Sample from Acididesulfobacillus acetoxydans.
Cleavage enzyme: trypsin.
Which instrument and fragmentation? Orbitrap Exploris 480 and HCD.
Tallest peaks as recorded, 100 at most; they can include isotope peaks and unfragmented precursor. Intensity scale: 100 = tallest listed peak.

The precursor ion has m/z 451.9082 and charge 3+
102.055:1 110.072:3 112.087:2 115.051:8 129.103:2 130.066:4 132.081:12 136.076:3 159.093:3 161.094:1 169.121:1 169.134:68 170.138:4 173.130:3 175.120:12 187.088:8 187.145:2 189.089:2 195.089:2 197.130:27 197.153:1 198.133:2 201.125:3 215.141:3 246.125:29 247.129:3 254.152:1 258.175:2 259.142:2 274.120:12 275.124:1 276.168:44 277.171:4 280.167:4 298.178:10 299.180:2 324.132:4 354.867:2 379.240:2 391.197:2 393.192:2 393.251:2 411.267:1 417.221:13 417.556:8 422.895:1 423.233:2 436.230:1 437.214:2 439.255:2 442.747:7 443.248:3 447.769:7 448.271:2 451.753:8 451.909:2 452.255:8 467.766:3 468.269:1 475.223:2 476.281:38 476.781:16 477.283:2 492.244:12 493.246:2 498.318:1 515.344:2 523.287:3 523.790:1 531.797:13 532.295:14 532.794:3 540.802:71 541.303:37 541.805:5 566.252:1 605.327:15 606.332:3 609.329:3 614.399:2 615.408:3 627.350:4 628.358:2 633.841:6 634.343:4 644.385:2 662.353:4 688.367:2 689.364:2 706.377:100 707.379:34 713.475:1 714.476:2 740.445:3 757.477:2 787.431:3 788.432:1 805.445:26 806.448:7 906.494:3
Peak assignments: 175.120: y1; 515.344: y4; 258.175: y4++; 644.385: y5; 757.477: y6; 379.240: y6++; 447.769: y7++; 476.281: y8++; 540.802: y9++; 633.841: y10++; 422.895: y10+++; 274.120: b2; 498.318: y4-NH3; 740.445: y6-NH3; 439.255: y7-NH3++; 467.766: y8-NH3++; 531.797: y9-H2O++; 246.125: a2; 451.909: p+++; 324.132: EGH internal; 437.214: EGHL internal; 102.055: immonium E; 110.072: immonium H; 112.087: immonium R-NH3; 159.093: immonium W; 247.129: a2 isotope; 275.124: b2 isotope; 423.233: y10+++ isotope; 448.271: y7++ isotope; 468.269: y8-NH3++ isotope; 476.781: y8++ isotope; 477.283: y8++ 2nd isotope; 532.295: y9-H2O++ isotope; 532.794: y9-H2O++ 2nd isotope; 541.303: y9++ isotope; 541.805: y9++ 2nd isotope; 634.343: y10++ isotope
What it could be:
  SWEGHLEALRR, secure
Modifications: none; Formula: C59H92N20O17; Monoisotopic mass: 1352.6949 Da; Matched intensity: 38%; Backbone bonds with an ion: 8 of 10; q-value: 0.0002; Protein match: Phosphoprotein phosphatase (DEACI_0836, A0A8S0Y458); Organism: Acididesulfobacillus acetoxydans; Measured neutral mass: 1352.703 Da